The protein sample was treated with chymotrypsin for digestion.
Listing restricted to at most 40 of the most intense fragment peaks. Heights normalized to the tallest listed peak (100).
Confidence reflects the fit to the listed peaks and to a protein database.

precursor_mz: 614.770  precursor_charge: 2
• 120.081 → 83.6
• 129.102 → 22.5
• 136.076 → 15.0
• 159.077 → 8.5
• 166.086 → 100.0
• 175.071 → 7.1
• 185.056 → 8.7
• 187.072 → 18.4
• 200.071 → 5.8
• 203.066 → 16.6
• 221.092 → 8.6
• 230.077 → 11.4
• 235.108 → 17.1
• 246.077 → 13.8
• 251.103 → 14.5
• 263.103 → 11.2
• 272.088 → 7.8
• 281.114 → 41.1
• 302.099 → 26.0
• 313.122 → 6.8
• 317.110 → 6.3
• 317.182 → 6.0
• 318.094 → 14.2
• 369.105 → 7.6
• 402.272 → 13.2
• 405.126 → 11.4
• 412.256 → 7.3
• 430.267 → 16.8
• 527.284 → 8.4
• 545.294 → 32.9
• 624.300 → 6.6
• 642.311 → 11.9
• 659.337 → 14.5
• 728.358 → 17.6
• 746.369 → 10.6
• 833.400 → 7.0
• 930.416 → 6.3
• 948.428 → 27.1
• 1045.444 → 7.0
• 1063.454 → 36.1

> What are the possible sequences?
KTSIDNSSDDF [0.99]

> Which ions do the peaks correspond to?
120.081: imm. F, 166.086: y1, 175.071: internal SS, 185.056: internal SD-H2O, 203.066: internal SD, 230.077: internal DN, 263.103: y2-H2O, 281.114: y2, 317.110: internal DNS, 317.182: b3, 318.094: internal SDD, 402.272: a4, 405.126: internal SSDD, 412.256: b4-H2O, 430.267: b4, 527.284: b5-H2O, 545.294: b5, 642.311: b6-NH3, 659.337: b6, 728.358: b7-H2O, 746.369: b7, 833.400: b8, 930.416: b9-H2O, 948.428: b9, 1045.444: b10-H2O, 1063.454: b10

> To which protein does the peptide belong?
Probable methylcrotonoyl-CoA carboxylase beta chain, mitochondrial (mccc-2, P34385), residues 77 to 87.

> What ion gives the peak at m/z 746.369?
The ion b7 gives the peak at m/z 746.369; it corresponds to the first 7 residues (KTSIDNS), charge 1+.

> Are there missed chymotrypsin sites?
No.